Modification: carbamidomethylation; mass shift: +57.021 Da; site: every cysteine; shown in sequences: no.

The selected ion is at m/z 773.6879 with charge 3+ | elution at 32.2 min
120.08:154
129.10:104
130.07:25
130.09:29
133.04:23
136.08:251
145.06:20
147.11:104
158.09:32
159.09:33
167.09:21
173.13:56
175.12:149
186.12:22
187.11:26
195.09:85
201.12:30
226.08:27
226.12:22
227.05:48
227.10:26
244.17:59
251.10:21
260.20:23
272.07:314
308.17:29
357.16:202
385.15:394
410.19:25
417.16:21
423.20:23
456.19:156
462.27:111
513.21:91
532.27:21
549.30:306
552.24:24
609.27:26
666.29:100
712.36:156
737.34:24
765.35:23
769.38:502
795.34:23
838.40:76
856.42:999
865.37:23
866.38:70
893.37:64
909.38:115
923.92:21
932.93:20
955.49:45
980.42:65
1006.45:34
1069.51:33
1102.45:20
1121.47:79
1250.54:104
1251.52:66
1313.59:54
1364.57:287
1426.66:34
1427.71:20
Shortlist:
* CQ(-nh3)IAGWGHLDENVSGYSSSLR (confidence 0.75)
Measured neutral mass: 2318.042 Da
Interpreted peaks:
- y8, 856.42
- y7, 769.38
- b3, 385.15
- b2, 272.07
- y5, 549.30
- b12, 1364.57
- imm Y, 136.08
- a3, 357.16
- y6, 712.36
- b4, 456.19
- y1, 175.12
- y4, 462.27
- b11, 1250.54
- b5, 513.21
- internal GH, 195.09
- b10, 1121.47
- y8-H2O, 838.40
- b8, 893.37
- internal SL-CO, 173.13
- y12, 1313.59
- y9, 955.49
- y13, 1426.66
- b9, 1006.45
- y10, 1069.51
- imm W, 159.09
- y1-NH3, 158.09
- internal SL, 201.12
- internal GHL, 308.17
- internal VS, 187.11
- b10-H2O++, 552.24
- b15-H2O++, 795.34
- internal GHLD, 423.20
- a1, 133.04
- y5-NH3, 532.27
- y17-NH3++, 923.92
- internal YS, 251.10
- internal GH-CO, 167.09
- internal SG, 145.06

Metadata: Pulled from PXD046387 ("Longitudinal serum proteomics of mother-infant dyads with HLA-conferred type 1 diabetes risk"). Sample from Homo sapiens. Conditions of this sample: material: serum; clinical group: HLA-conferred type 1 diabetes risk. Enzyme used for proteolysis: trypsin. Measured on Q Exactive HF (HCD).